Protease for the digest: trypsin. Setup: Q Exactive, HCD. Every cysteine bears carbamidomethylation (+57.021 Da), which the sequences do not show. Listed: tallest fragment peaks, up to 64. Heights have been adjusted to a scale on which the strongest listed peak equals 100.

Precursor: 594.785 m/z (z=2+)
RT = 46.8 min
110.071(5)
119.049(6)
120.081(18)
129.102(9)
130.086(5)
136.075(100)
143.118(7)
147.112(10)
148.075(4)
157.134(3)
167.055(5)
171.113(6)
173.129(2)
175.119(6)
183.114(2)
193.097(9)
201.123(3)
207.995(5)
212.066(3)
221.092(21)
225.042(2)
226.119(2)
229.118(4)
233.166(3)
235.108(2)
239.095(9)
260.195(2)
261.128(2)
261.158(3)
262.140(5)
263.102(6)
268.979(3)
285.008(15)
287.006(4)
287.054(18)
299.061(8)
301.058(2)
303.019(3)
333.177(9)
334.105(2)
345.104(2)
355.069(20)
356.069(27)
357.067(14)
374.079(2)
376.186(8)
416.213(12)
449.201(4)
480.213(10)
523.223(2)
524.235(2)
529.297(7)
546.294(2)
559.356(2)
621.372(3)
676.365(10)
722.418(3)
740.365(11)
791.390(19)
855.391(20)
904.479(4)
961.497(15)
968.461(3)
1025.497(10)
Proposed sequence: YGIDFLM[+15.9949]ADK (confidence 99%)
Modified residues: oxidation on M7
Calculated monoisotopic mass: 1187.5533 Da
Share of listed intensity explained: 65%
Bond coverage: 8 of 9
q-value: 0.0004
Precursor neutral mass: 1187.555 Da
Cleavage: one end was not made by the enzyme
Assignments: 120.081: imm. F, 129.102: y1-18, 130.086: y1-17, 136.075: imm. Y, 143.118: GI-28 internal, 147.112: y1, 171.113: GI internal, 193.097: a2, 201.123: ID-28 internal, 221.092: b2, 229.118: ID internal, 233.166: FL-28 internal, 235.108: DF-28 internal, 261.128: LM[+15.9949] internal, 261.158: FL internal, 262.140: y2, 263.102: DF internal, 333.177: y3, 334.105: M[+15.9949]AD internal, 376.186: IDF internal, 416.213: y4-64, 449.201: b4, 480.213: y4, 523.223: DFLM[+15.9949] internal, 529.297: y5-64, 676.365: y6-64, 740.365: y6, 791.390: y7-64, 855.391: y7, 904.479: y8-64, 961.497: y9-64, 1025.497: y9